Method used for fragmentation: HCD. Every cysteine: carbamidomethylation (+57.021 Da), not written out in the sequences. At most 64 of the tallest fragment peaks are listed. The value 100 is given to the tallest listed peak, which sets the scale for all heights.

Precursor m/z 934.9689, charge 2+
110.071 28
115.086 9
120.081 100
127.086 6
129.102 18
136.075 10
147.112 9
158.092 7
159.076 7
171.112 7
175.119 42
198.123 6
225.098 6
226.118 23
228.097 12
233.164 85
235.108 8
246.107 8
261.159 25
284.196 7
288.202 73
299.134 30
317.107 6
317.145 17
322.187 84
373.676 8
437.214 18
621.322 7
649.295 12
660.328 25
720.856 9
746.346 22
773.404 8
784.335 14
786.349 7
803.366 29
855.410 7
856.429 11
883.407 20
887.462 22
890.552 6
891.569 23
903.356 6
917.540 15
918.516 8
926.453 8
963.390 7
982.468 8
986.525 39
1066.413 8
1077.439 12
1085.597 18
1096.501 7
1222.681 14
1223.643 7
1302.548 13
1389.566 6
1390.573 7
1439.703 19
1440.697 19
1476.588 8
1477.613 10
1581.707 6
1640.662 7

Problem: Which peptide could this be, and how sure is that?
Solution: SASAIGCHVVNIGAEDLR (prob. 99%)

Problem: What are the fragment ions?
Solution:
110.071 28 H immonium
115.086 9 n/a
120.081 100 n/a
127.086 6 n/a
129.102 18 n/a
136.075 10 n/a
147.112 9 n/a
158.092 7 y1-NH3
159.076 7 b2
171.112 7 n/a
175.119 42 y1
198.123 6 n/a
225.098 6 n/a
226.118 23 n/a
228.097 12 b3-H2O
233.164 85 n/a
235.108 8 n/a
246.107 8 b3
261.159 25 n/a
284.196 7 n/a
288.202 73 y2
299.134 30 b4-H2O
317.107 6 n/a
317.145 17 b4
322.187 84 n/a
373.676 8 n/a
437.214 18 n/a
621.322 7 n/a
649.295 12 n/a
660.328 25 y6
720.856 9 n/a
746.346 22 n/a
773.404 8 y7
784.335 14 b8
786.349 7 n/a
803.366 29 n/a
855.410 7 a9
856.429 11 n/a
883.407 20 b9
887.462 22 y8
890.552 6 n/a
891.569 23 n/a
903.356 6 n/a
917.540 15 n/a
918.516 8 n/a
926.453 8 precursor-NH3++
963.390 7 n/a
982.468 8 b10
986.525 39 y9
1066.413 8 n/a
1077.439 12 n/a
1085.597 18 y10
1096.501 7 b11
1222.681 14 n/a
1223.643 7 n/a
1302.548 13 n/a
1389.566 6 n/a
1390.573 7 n/a
1439.703 19 y13
1440.697 19 y13 isotope
1476.588 8 n/a
1477.613 10 n/a
1581.707 6 b16
1640.662 7 n/a

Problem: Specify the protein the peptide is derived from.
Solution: Plastin-3 (PLS3, P13797), residues 203 to 220.